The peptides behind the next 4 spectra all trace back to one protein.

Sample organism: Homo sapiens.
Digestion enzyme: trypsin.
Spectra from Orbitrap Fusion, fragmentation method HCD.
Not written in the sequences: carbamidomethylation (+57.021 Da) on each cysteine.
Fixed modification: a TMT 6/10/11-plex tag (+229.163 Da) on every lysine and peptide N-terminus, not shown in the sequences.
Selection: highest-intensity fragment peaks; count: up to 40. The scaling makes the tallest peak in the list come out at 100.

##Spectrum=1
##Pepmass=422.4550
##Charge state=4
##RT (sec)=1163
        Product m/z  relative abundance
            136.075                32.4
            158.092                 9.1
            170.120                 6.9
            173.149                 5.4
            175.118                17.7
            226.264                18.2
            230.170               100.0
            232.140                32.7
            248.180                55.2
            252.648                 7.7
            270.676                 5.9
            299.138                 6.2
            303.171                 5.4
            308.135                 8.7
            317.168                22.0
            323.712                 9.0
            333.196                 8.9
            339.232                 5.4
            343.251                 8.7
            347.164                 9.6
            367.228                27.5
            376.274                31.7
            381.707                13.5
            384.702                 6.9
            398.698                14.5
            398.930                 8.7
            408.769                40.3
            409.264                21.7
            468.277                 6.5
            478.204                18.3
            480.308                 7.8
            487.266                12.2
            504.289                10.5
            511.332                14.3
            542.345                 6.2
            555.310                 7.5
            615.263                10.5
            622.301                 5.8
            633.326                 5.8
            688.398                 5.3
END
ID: HHEYYLHMDGR
Estimated confidence: 99%
Other contenders: none found
Fragment assignments: [(136.08, "immonium Y"), (158.09, "y1-NH3+"), (175.12, "y1+"), (230.17, "intact tag"), (232.14, "y2+"), (252.65, "b2++"), (308.14, "y5++"), (317.17, "b3++"), (339.23, "a1+"), (347.16, "y3+"), (367.23, "b1+"), (398.70, "b4++"), (478.20, "y4+"), (504.29, "b2+"), (615.26, "y5+"), (633.33, "b3+")]

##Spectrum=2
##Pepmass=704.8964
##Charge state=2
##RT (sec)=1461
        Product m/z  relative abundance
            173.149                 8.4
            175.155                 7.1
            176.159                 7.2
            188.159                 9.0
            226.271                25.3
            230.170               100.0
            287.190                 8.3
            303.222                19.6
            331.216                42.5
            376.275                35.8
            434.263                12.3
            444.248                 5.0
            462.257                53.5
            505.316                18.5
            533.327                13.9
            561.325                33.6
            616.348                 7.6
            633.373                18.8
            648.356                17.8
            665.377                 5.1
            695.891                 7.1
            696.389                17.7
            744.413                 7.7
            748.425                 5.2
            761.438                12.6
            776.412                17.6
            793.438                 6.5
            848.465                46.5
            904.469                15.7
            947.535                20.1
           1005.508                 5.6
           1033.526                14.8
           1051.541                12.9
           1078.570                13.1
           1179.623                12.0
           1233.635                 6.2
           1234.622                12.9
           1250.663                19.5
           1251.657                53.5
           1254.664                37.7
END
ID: TMVSQQEK
Estimated confidence: 99%
Other contenders: none found
Fragment assignments: [(230.17, "intact tag"), (303.22, "a1+"), (331.22, "b1+"), (376.28, "y1+"), (434.26, "a2+"), (444.25, "b2-H2O+"), (462.26, "b2+"), (505.32, "y2+"), (533.33, "a3+"), (561.33, "b3+"), (616.35, "y3-NH3+"), (633.37, "y3+"), (648.36, "b4+"), (695.89, "prec-H2O++"), (696.39, "prec-NH3++"), (744.41, "y4-NH3+"), (748.43, "a5+"), (761.44, "y4+"), (776.41, "b5+"), (848.47, "y5+"), (904.47, "b6+"), (947.54, "y6+"), (1033.53, "b7+"), (1078.57, "y7+")]

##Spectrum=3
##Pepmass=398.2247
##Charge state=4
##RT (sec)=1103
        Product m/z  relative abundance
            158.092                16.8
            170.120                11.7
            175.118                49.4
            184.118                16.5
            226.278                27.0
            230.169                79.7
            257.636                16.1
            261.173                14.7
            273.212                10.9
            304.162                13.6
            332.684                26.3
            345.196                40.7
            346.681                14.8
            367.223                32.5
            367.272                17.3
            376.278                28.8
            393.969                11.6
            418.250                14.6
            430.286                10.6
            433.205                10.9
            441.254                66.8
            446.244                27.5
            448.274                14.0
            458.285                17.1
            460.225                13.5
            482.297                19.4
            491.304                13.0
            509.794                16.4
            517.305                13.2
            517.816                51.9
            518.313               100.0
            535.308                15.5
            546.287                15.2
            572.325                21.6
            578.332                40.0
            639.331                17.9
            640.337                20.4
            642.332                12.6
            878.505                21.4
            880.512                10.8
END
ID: DLNHGKYER
Estimated confidence: 99%
Other contenders: none found
Fragment assignments: [(158.09, "y1-NH3+"), (175.12, "y1+"), (230.17, "intact tag"), (304.16, "y2+"), (345.20, "b1+"), (346.68, "b4-NH3++"), (393.97, "prec-NH3++++"), (430.29, "a2+"), (441.25, "y5++"), (458.29, "b2+"), (509.79, "y6++"), (572.33, "b3+")]

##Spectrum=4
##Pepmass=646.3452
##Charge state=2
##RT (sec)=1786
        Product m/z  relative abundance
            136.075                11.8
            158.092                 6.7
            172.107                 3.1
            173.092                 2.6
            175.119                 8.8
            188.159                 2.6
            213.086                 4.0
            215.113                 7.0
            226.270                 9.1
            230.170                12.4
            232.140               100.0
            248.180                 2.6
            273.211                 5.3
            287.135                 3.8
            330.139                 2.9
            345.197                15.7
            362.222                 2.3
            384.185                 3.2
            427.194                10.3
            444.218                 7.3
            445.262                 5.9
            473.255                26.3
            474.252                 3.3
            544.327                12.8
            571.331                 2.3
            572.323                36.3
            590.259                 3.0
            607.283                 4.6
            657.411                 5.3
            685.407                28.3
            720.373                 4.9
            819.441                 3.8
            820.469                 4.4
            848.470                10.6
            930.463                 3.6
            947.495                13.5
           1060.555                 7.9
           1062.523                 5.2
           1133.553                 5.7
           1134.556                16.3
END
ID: DQVIYPDGR
Estimated confidence: 99%
Other contenders: none found
Fragment assignments: [(136.08, "immonium Y"), (158.09, "y1-NH3+"), (175.12, "y1+"), (213.09, "internal-PD"), (215.11, "y2-NH3+"), (230.17, "intact tag"), (232.14, "y2+"), (330.14, "y3-NH3+"), (345.20, "b1+"), (427.19, "y4-NH3+"), (444.22, "y4+"), (445.26, "a2+"), (473.26, "b2+"), (474.25, "y8++"), (544.33, "a3+"), (572.32, "b3+"), (590.26, "y5-NH3+"), (607.28, "y5+"), (657.41, "a4+"), (685.41, "b4+"), (720.37, "y6+"), (819.44, "y7+"), (848.47, "b5+"), (930.46, "y8-NH3+"), (947.50, "y8+"), (1060.56, "b7+")]

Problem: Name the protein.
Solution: ATP-binding cassette sub-family D member 3 (ABCD3, P28288).

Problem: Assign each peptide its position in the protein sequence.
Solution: DLNHGKYER (400-408), TMVSQQEK (409-416), DQVIYPDGR (521-529), HHEYYLHMDGR (632-642).

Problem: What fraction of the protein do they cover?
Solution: The covered part amounts to 37 of 659 residues (6%).